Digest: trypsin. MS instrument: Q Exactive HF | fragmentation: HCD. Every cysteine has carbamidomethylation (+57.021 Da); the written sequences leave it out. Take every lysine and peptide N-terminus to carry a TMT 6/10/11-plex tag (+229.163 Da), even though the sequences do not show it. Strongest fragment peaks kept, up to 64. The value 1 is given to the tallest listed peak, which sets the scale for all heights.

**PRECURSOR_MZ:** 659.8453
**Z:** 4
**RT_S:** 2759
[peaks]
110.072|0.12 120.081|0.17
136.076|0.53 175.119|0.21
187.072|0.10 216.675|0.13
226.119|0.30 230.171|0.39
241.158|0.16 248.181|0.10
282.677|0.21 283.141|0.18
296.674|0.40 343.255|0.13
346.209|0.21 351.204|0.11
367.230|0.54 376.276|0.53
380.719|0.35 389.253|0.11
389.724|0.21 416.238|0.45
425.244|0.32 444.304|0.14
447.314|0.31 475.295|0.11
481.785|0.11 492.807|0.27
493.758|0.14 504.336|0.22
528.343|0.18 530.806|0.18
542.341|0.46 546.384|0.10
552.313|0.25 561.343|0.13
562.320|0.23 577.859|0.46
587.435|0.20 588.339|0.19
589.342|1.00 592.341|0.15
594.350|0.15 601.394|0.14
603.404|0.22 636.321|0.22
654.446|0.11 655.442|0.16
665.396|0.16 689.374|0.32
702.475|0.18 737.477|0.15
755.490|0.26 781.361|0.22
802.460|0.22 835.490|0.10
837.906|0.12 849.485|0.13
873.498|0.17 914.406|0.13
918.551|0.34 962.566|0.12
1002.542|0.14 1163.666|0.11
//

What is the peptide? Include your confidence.
HPQVSALLGEEDEEALHYLTR
Confidence: 99%
Other contenders: none

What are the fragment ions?
175.119 -> y1, 389.253 -> y3, 552.313 -> y4, 689.374 -> y5, 802.460 -> y6, 873.498 -> y7, 1002.542 -> y8, 781.361 -> y13^2+, 837.906 -> y14^2+, 367.230 -> b1, 592.341 -> b3, 296.674 -> b3^2+, 346.209 -> b4^2+, 389.724 -> b5^2+, 849.485 -> b6, 425.244 -> b6^2+, 962.566 -> b7, 481.785 -> b7^2+, 380.719 -> b5-18^2+, 416.238 -> b6-18^2+, 110.072 -> imm H, 136.076 -> imm Y, 230.171 -> cleaved tag

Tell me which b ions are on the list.
b1, b3, b4, b5, b6 and b7.

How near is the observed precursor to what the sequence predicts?
Theoretical m/z = 659.8434, thus error = +2.9 ppm.

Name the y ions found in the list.
y1, y3, y4, y5, y6, y7, y8, y13 and y14.

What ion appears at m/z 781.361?
m/z 781.361 corresponds to y13^2+, i.e. the last 13 residues (GEEDEEALHYLTR), charge 2+.